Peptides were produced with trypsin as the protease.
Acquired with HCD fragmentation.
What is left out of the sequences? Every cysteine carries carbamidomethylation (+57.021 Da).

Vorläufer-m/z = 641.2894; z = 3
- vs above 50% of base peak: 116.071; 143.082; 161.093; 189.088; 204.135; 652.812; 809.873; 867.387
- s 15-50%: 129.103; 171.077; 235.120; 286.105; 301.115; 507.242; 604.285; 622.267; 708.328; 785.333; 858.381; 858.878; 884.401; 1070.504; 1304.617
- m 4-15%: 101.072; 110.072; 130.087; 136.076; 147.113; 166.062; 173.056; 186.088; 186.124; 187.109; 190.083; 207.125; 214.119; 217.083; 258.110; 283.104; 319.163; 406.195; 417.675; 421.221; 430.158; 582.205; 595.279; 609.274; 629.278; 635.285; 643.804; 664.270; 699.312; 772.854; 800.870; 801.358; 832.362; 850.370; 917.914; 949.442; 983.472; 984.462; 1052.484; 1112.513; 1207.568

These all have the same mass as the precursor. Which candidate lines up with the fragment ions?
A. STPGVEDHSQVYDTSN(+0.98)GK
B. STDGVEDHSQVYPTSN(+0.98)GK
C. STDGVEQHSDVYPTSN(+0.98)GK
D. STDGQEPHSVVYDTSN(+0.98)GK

Answer: D
Matched ions (b and y): 11 for A, 10 for B, 10 for C and 18 for D.

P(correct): 99%
Peak labels: {"147.11": "y1 +K", "204.14": "y2 +G", "319.16": "y3 +N(+0.98)", "406.20": "y4 +S", "507.24": "y5 +T", "622.27": "y6 +D", "785.33": "y7 +Y", "884.40": "y8 +V", "983.47": "y9 +V", "1070.50": "y10 +S", "1207.57": "y11 +H", "604.29": "y11++", "1304.62": "y12 +P", "652.81": "y12++", "809.87": "y15++ +GQE", "867.39": "y16++ +D", "917.91": "y17++ +T", "189.09": "b2 +ST", "129.10": "y1-H2O", "130.09": "y1-NH3", "186.12": "y2-H2O", "187.11": "y2-NH3", "1052.48": "y10-H2O", "595.28": "y11-H2O++", "643.80": "y12-H2O++", "708.33": "y13-H2O++", "772.85": "y14-NH3++", "800.87": "y15-H2O++", "801.36": "y15-NH3++", "858.38": "y16-H2O++", "858.88": "y16-NH3++", "171.08": "b2-H2O", "286.11": "b3-H2O", "417.68": "b8-H2O++", "161.09": "a2", "635.29": "p-H2O+++", "173.06": "DG internal", "186.09": "GQ internal", "207.13": "PH-CO internal", "217.08": "TD internal", "235.12": "PH internal", "258.11": "QE internal", "301.12": "DGQ internal", "421.22": "PHSV internal", "430.16": "DGQE internal", "101.07": "imm Q", "110.07": "imm H", "136.08": "imm Y"}